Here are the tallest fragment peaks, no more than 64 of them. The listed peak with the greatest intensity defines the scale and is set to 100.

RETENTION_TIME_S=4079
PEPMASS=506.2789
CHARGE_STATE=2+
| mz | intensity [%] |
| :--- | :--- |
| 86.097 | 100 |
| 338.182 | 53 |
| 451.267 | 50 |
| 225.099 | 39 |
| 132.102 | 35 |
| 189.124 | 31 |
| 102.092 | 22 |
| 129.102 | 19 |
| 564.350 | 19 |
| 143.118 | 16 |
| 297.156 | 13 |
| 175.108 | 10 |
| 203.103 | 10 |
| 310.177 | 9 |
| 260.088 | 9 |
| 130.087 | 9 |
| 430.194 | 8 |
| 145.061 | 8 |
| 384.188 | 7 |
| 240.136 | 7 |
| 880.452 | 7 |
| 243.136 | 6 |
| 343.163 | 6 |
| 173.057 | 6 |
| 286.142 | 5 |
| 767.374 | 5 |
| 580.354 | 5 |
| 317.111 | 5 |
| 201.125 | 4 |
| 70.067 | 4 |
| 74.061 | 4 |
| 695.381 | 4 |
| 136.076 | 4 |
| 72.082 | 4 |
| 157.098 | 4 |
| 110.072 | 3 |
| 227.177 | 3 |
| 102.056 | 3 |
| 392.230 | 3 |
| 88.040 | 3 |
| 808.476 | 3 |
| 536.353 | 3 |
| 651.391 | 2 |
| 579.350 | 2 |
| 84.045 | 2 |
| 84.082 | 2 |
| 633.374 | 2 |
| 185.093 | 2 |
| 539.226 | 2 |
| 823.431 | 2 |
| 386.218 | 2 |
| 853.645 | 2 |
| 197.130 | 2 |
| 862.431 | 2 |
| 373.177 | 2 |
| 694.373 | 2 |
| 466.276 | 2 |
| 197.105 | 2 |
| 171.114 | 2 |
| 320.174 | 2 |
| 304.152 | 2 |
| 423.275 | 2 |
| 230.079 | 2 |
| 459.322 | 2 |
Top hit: SHILISGDGL (99%)
Modifications: none | Calculated monoisotopic mass: 1010.5397 Da | Precursor mass error: +3.5 ppm | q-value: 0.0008 | Protein: STE20-related kinase adapter protein beta (STRADB, Q9C0K7) | Neutral mass: 1010.543 Da | Order not fixed by the main ion series: S1-H2
Peak identities: 86.097 (immonium L/I), 88.040 (immonium D), 110.072 (immonium H), 132.102 (y1+), 145.061 (internal SG), 171.114 (y2-H2O+), 173.057 (internal GD), 189.124 (y2+), 197.105 (a2+), 201.125 (internal IS), 225.099 (b2+), 227.177 (internal IL), 230.079 (internal GDG), 260.088 (internal SGD), 286.142 (y3-H2O+), 304.152 (y3+), 317.111 (internal SGDG), 320.174 (b3-H2O+), 338.182 (b3+), 343.163 (y4-H2O+), 423.275 (a4+), 430.194 (y5-H2O+), 451.267 (b4+), 536.353 (a5+), 564.350 (b5+), 633.374 (b6-H2O+), 651.391 (b6+), 823.431 (b8+), 880.452 (b9+)

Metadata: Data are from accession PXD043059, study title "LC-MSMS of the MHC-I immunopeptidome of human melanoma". Sample organism: Homo sapiens. Sample details: extract: MHC class I immunoprecipitated peptides. The analysis was done without digesting the sample with a protease. Acquisition was done on orbitrap.